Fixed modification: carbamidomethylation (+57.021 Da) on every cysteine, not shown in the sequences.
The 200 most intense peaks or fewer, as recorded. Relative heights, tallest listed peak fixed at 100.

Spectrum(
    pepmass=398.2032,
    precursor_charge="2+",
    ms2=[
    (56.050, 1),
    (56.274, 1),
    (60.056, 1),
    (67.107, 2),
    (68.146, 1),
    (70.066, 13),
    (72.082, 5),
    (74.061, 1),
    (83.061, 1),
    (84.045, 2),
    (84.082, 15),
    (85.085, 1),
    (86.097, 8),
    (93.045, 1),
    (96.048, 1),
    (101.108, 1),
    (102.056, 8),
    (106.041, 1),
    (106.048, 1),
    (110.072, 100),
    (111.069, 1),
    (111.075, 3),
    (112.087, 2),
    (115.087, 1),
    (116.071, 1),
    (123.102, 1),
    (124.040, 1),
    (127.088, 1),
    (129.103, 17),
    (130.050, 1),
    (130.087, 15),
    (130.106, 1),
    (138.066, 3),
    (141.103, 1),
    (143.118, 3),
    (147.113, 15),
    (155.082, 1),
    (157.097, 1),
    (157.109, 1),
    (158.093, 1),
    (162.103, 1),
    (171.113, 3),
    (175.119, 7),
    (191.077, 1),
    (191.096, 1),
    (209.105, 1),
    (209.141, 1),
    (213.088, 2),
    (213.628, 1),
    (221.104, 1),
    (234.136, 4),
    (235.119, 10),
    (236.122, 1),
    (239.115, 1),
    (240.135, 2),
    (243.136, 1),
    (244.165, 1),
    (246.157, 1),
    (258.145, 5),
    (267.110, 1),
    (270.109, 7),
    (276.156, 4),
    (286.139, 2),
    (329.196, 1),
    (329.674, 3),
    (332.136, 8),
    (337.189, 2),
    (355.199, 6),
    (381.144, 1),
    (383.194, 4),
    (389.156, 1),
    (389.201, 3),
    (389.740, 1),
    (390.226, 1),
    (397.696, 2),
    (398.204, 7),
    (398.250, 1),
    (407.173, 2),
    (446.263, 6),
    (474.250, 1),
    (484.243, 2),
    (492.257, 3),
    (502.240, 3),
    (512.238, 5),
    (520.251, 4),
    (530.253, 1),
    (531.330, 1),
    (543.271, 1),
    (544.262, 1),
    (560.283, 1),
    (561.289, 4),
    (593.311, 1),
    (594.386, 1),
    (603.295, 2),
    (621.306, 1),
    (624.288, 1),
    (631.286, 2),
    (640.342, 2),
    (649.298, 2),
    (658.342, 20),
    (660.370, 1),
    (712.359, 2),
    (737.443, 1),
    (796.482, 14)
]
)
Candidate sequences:
1. HPDGLEK, near certain, 99%
Elemental formula: C34H54N10O12
Calculated monoisotopic mass: 794.3923 Da
Peak identities:
| m/z | ion |
|---|---|
| 147.113 | y1+ +K |
| 276.156 | y2+ +E |
| 446.263 | y4+ +GL |
| 561.289 | y5+ +D |
| 658.342 | y6+ +P |
| 329.674 | y6++ |
| 235.119 | b2+ +HP |
| 407.173 | b4+ +DG |
| 520.251 | b5+ +L |
| 649.298 | b6+ +E |
| 129.103 | y1-H2O+ |
| 130.087 | y1-NH3+ |
| 258.145 | y2-H2O+ |
| 544.262 | y5-NH3+ |
| 332.136 | b3-H2O+ |
| 389.156 | b4-H2O+ |
| 502.240 | b5-H2O+ |
| 631.286 | b6-H2O+ |
| 492.257 | a5+ |
| 389.201 | p-H2O++ |
| 398.204 | p++ |
| 143.118 | internal-GL-CO |
| 171.113 | internal-GL |
| 213.088 | internal-PD |
| 243.136 | internal-LE |
| 270.109 | internal-PDG |
| 286.139 | internal-DGL |
| 383.194 | internal-PDGL |
| 512.238 | internal-PDGLE |
| 70.066 | imm P |
| 84.045 | imm E-H2O |
| 84.082 | imm K-NH3 |
| 86.097 | imm L/I |
| 101.108 | imm K |
| 102.056 | imm E |
| 110.072 | imm H |
| 85.085 | imm K-NH3 M+1 |
| 111.075 | imm H M+1 |
| 130.106 | y1-H2O+ M+1 |
| 236.122 | b2+ M+1 |

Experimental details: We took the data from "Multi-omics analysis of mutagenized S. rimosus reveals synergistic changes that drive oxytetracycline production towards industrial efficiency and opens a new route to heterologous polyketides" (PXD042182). The material is from Streptomyces rimosus subsp. rimosus. Sample conditions: material: cells. Digest: trypsin. The data come from Q Exactive HF. Note that fragments of known charge are reported as if singly charged.